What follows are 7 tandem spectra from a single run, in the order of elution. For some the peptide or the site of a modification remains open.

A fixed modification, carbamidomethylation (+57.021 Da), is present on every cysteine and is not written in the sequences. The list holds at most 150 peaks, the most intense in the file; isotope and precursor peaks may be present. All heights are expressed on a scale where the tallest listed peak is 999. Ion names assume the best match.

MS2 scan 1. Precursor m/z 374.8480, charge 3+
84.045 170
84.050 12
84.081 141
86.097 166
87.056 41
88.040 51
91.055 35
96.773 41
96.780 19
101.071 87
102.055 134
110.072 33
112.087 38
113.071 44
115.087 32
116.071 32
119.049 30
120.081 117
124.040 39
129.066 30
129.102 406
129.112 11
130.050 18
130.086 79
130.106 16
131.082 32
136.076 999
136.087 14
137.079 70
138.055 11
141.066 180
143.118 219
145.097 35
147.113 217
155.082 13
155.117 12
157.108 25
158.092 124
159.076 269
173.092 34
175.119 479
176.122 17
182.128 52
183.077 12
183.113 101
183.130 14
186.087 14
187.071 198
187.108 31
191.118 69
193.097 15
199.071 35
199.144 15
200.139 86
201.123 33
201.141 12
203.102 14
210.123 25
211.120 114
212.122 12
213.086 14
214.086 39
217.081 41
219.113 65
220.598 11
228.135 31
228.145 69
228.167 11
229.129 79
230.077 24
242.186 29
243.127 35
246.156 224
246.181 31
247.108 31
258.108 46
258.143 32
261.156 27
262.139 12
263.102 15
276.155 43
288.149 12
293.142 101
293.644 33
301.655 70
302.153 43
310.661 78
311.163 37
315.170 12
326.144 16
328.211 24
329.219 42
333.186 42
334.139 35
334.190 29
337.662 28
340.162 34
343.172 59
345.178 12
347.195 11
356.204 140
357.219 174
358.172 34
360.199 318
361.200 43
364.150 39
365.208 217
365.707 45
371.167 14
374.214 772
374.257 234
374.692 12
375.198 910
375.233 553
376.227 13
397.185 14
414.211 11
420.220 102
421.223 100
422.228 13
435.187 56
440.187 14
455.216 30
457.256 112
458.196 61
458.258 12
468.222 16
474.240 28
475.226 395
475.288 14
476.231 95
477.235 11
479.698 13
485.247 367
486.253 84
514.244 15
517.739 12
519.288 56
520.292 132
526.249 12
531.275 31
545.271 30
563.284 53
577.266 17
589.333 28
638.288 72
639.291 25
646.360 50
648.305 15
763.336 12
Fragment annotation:
| m/z | ion |
|---|---|
| 175.119 | y1+ |
| 246.156 | y2+ |
| 360.199 | y3+ |
| 475.226 | y4+ |
| 638.288 | y5+ |
| 526.249 | y8++ |
| 228.145 | b2+ |
| 356.204 | b3+ |
| 485.247 | b4+ |
| 243.127 | b4++ |
| 648.305 | b5+ |
| 763.336 | b6+ |
| 157.108 | y1-H2O+ |
| 158.092 | y1-NH3+ |
| 229.129 | y2-NH3+ |
| 343.172 | y3-NH3+ |
| 458.196 | y4-NH3+ |
| 517.739 | y8-NH3++ |
| 211.120 | b2-NH3+ |
| 468.222 | b4-NH3+ |
| 328.211 | a3+ |
| 414.211 | int RQE |
| 84.045 | imm E-H2O |
| 87.056 | imm N |
| 88.040 | imm D |
| 101.071 | imm Q |
| 102.055 | imm E |
| 112.087 | imm R-NH3 |
| 129.112 | imm R |
| 136.076 | imm Y |
| 137.079 | imm Y 13C |
| 176.122 | y1+ 13C |
| 212.122 | b2-NH3+ 13C |
| 361.200 | y3+ 13C |
| 476.231 | y4+ 13C |
| 477.235 | y4+ 13C2 |
| 486.253 | b4+ 13C |
| 639.291 | y5+ 13C |
Possible sequences:
1) ARQEYDNAR, probability 0.99
Bonds covered: 8 of 8
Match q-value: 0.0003

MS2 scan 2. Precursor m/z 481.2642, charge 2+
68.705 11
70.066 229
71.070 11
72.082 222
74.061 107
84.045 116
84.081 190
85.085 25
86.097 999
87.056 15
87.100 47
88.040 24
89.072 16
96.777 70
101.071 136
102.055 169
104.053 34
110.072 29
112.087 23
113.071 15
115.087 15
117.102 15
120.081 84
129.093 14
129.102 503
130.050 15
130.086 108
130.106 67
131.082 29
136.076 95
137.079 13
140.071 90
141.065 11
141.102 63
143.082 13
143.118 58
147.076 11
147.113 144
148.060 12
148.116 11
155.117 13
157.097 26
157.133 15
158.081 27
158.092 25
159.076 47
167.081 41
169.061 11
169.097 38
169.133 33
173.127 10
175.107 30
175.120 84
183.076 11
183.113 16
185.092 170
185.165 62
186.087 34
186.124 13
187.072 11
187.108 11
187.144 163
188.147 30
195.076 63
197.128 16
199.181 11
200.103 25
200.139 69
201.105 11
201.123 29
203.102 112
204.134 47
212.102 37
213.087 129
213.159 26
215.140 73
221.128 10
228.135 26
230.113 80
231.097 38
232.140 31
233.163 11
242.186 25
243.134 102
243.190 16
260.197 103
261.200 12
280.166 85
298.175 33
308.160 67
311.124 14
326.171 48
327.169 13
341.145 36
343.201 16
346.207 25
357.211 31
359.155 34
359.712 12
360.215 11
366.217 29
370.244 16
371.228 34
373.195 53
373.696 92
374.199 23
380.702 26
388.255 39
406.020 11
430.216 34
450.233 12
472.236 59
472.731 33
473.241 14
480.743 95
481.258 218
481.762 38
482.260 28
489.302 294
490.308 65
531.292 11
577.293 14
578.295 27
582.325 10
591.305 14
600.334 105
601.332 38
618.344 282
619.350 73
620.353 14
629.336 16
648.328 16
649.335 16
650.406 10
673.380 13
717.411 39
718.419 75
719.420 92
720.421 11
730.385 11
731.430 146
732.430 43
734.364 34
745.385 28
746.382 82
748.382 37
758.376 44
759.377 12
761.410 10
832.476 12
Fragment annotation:
| m/z | ion |
|---|---|
| 147.113 | y1+ |
| 260.197 | y2+ |
| 388.255 | y3+ |
| 489.302 | y4+ |
| 618.344 | y5+ |
| 731.430 | y6+ |
| 366.217 | y6++ |
| 832.476 | y7+ |
| 231.097 | b2+ |
| 129.102 | y1-H2O+ |
| 130.086 | y1-NH3+ |
| 242.186 | y2-H2O+ |
| 370.244 | y3-H2O+ |
| 371.228 | y3-NH3+ |
| 600.334 | y5-H2O+ |
| 357.211 | y6-H2O++ |
| 213.087 | b2-H2O+ |
| 326.171 | b3-H2O+ |
| 102.055 | a1+ |
| 203.102 | a2+ |
| 341.145 | int ETQ-H2O |
| 359.155 | int ETQ |
| 472.236 | int LETQ |
| 74.061 | imm T |
| 84.045 | imm E-H2O |
| 84.081 | imm K-NH3 |
| 86.097 | imm L/I |
| 101.071 | imm Q |
| 85.085 | imm K-NH3 13C |
| 87.100 | imm L/I 13C |
| 130.106 | y1-H2O+ 13C |
| 148.116 | y1+ 13C |
| 261.200 | y2+ 13C |
| 473.241 | int LETQ 13C |
| 490.308 | y4+ 13C |
| 601.332 | y5-H2O+ 13C |
| 619.350 | y5+ 13C |
| 620.353 | y5+ 13C2 |
| 732.430 | y6+ 13C |
Possible sequences:
1) ETLETQIK, probability 0.99
Bonds covered: 7 of 7
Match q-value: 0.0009

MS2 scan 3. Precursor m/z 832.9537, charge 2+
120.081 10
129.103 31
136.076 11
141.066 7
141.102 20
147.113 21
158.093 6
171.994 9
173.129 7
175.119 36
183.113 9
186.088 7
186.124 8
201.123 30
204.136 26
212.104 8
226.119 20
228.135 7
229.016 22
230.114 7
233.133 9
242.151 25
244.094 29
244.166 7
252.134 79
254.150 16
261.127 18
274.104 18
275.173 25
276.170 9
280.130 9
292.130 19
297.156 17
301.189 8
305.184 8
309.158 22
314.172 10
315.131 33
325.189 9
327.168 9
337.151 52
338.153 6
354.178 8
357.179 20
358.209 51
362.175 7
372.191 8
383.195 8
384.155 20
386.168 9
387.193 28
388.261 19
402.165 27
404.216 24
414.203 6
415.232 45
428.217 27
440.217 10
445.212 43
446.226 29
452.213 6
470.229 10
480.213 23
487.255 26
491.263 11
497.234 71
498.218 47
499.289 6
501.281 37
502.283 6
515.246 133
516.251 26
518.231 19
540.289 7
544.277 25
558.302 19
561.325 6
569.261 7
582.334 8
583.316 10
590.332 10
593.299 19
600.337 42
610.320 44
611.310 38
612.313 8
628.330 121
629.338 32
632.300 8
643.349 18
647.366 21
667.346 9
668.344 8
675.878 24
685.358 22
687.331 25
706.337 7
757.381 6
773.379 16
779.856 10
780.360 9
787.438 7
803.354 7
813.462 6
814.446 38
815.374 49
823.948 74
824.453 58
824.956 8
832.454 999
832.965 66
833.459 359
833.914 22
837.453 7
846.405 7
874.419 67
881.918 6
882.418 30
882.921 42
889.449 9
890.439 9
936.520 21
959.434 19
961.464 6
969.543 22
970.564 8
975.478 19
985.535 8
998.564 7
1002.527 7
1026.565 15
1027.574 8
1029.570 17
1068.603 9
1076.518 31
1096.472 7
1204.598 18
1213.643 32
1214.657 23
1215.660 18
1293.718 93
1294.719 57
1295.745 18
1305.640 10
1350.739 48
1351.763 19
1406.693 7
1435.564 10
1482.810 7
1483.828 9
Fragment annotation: none made
Possible sequences: unassigned

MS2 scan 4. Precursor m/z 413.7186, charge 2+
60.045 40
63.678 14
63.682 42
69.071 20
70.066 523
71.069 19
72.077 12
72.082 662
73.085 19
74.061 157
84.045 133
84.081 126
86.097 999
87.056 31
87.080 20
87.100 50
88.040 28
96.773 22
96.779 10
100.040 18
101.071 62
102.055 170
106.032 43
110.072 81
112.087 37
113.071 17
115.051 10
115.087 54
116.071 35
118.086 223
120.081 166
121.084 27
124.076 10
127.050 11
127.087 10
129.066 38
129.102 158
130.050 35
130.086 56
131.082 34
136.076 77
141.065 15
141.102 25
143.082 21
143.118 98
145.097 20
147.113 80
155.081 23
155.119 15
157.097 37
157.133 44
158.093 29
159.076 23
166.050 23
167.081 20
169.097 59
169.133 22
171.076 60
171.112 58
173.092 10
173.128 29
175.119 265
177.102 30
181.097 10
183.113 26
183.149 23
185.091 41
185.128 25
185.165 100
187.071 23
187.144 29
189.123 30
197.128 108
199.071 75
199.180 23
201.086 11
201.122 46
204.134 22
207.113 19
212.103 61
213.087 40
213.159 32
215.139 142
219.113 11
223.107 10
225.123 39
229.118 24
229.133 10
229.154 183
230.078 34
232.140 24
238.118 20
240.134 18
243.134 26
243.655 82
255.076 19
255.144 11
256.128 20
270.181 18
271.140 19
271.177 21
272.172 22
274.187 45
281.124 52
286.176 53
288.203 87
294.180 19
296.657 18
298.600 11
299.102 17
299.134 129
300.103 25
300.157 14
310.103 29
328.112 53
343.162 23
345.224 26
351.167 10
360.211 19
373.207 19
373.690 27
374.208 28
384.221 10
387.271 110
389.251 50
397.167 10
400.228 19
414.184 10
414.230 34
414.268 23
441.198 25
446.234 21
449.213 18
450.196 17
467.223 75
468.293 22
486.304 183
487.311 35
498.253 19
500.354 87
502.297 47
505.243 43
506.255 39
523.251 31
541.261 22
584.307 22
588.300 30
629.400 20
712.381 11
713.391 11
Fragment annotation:
| m/z | ion |
|---|---|
| 118.086 | y1+ |
| 189.123 | y2+ |
| 286.176 | y3+ |
| 373.207 | y4+ |
| 584.307 | y6+ |
| 243.134 | b2+ |
| 541.261 | b5+ |
| 171.112 | y2-H2O+ |
| 225.123 | b2-H2O+ |
| 523.251 | b5-H2O+ |
| 102.055 | a1+ |
| 215.139 | a2+ |
| 238.118 | int SPA-H2O |
| 256.128 | int SPA |
| 281.124 | int PNS-H2O |
| 299.134 | int PNS |
| 467.223 | int PNSPA |
| 60.045 | imm S |
| 70.066 | imm P |
| 72.082 | imm V |
| 84.045 | imm E-H2O |
| 86.097 | imm L/I |
| 87.056 | imm N |
| 71.069 | imm P 13C |
| 73.085 | imm V 13C |
| 87.100 | imm L/I 13C |
Possible sequences:
1) ELPNSPAV, probability 0.85
Bonds covered: 5 of 7
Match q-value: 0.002

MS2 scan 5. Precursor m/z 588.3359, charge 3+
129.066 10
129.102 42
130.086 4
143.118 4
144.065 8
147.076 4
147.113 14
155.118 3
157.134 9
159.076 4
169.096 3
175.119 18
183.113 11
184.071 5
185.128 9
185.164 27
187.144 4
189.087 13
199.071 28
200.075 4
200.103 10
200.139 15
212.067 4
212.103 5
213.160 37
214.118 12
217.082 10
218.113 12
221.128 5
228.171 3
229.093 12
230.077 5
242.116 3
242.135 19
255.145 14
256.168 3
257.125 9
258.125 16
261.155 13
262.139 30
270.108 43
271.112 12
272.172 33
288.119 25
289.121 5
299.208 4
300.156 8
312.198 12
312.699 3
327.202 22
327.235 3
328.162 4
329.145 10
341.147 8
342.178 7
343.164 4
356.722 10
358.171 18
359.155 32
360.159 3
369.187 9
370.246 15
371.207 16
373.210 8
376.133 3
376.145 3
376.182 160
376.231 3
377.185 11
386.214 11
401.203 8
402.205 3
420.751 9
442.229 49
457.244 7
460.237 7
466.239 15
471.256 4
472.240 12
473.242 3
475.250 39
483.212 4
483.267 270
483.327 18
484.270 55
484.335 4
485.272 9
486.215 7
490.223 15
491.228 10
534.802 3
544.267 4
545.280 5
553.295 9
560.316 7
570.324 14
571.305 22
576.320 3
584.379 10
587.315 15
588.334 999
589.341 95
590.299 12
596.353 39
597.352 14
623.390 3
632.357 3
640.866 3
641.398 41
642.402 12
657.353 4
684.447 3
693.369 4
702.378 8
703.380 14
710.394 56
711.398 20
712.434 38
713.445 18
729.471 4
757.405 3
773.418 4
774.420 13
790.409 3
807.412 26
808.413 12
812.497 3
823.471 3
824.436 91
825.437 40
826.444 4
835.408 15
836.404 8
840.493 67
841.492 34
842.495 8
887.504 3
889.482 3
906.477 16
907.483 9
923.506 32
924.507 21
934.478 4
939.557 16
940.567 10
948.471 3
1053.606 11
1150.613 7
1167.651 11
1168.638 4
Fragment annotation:
| m/z | ion |
|---|---|
| 175.119 | y1+ |
| 272.172 | y2+ |
| 386.214 | y3+ |
| 483.267 | y4+ |
| 242.135 | y4++ |
| 596.353 | y5+ |
| 710.394 | y6+ |
| 824.436 | y7+ |
| 923.506 | y8+ |
| 228.171 | b2+ |
| 299.208 | b3+ |
| 370.246 | b4+ |
| 483.327 | b5+ |
| 584.379 | b6+ |
| 641.398 | b7+ |
| 712.434 | b8+ |
| 356.722 | b8++ |
| 840.493 | b9+ |
| 420.751 | b9++ |
| 939.557 | b10+ |
| 1053.606 | b11+ |
| 1167.651 | b12+ |
| 640.866 | b13++ |
| 255.145 | y2-NH3+ |
| 369.187 | y3-NH3+ |
| 466.239 | y4-NH3+ |
| 693.369 | y6-NH3+ |
| 807.412 | y7-NH3+ |
| 906.477 | y8-NH3+ |
| 553.295 | y10-NH3++ |
| 623.390 | b7-H2O+ |
| 312.198 | b7-H2O++ |
| 823.471 | b9-NH3+ |
| 1150.613 | b12-NH3+ |
| 632.357 | b13-NH3++ |
| 812.497 | a9+ |
| 588.334 | precursor+++ |
| 129.066 | int GA |
| 157.134 | int AL-CO |
| 159.076 | int TG |
| 185.128 | int AL |
| 200.103 | int AQ |
| 212.103 | int PN |
| 214.118 | int VN |
| 229.093 | int NN |
| 256.168 | int AAL |
| 257.125 | int GAQ |
| 328.162 | int VNN |
| 342.178 | int QVN |
| 358.171 | int TGAQ |
| 312.699 | b7-H2O++ 13C |
| 484.270 | y4+ 13C |
| 484.335 | b5+ 13C |
| 485.272 | y4+ 13C2 |
| 597.352 | y5+ 13C |
| 642.402 | b7+ 13C |
| 711.398 | y6+ 13C |
| 808.413 | y7-NH3+ 13C |
| 825.437 | y7+ 13C |
| 826.444 | y7+ 13C2 |
| 841.492 | b9+ 13C |
| 842.495 | b9+ 13C2 |
| 907.483 | y8-NH3+ 13C |
| 924.507 | y8+ 13C |
| 940.567 | b10+ 13C |
Possible sequences:
1) KVAALTGAQVNNLPNPR, probability 0.98
Bonds covered: 15 of 16
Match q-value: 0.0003

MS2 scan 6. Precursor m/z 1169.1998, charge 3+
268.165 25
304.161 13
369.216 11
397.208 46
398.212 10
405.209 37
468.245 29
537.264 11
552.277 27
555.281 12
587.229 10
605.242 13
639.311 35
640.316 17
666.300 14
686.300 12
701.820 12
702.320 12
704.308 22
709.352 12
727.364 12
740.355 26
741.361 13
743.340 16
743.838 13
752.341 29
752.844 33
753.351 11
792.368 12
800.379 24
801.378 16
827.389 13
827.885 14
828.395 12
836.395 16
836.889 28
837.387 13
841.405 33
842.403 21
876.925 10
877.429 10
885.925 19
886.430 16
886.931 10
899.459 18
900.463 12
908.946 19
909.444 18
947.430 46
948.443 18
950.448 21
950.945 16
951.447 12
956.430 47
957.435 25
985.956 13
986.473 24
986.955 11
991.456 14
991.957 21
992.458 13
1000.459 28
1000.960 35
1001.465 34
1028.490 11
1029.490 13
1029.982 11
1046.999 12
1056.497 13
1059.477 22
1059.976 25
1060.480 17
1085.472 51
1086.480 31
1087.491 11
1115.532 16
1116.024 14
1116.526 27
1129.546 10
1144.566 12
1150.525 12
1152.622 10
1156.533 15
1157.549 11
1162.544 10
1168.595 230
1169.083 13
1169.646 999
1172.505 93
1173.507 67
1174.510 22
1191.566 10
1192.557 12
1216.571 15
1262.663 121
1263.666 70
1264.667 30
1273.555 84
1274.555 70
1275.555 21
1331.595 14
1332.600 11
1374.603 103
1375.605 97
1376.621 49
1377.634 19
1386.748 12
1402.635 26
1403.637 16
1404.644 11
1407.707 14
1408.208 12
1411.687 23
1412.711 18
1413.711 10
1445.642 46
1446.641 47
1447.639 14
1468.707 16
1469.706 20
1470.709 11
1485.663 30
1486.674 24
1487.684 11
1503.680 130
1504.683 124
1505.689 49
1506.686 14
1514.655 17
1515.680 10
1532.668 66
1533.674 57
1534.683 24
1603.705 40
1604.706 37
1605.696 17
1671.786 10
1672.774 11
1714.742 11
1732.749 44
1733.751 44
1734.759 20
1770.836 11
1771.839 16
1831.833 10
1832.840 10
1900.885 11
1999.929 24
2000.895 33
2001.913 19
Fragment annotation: none made
Possible sequences: unidentified

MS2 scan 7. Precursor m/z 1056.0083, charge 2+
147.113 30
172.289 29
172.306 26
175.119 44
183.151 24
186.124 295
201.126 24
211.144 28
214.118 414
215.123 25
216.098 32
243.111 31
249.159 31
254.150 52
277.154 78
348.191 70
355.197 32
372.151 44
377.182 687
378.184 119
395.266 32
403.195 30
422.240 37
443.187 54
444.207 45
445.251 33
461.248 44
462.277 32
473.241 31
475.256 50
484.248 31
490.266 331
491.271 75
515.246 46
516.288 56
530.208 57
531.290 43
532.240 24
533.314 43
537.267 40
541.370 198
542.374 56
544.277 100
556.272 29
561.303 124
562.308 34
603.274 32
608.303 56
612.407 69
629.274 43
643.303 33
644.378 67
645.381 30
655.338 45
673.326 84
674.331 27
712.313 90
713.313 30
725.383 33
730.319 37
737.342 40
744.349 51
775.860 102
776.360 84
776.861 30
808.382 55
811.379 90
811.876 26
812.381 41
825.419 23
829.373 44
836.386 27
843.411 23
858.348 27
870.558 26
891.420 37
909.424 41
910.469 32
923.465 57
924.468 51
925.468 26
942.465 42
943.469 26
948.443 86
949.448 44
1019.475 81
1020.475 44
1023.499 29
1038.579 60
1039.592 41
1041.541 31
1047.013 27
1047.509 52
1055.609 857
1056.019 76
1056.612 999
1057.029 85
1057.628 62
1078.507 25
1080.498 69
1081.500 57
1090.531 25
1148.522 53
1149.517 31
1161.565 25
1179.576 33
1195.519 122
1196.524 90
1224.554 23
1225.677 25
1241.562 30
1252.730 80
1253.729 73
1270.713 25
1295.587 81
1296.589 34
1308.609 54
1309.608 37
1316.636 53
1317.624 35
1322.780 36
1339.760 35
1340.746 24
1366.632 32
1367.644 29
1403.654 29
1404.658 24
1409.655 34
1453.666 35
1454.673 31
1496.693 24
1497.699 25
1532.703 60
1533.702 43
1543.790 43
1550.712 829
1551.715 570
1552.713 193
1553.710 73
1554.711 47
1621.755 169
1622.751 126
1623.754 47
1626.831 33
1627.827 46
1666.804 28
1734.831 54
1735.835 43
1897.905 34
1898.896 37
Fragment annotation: none made
Possible sequences: no confident match

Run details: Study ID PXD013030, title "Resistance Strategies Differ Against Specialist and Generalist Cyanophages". The study examines how naturally resistant marine Synechococcus cyanobacteria resist infection by specialist and generalist cyanophages, and whether resistance acts outside the cell (blocking entry) or inside it (arrest during infection). Proteomics was run on cyanobacterial cultures infected with cyanophages, plus an uninfected culture. Recorded for this sample: organism: Synechococcus; treatment: cyanophage infection. Protease for the digest: trypsin. These are HCD spectra acquired on Q Exactive.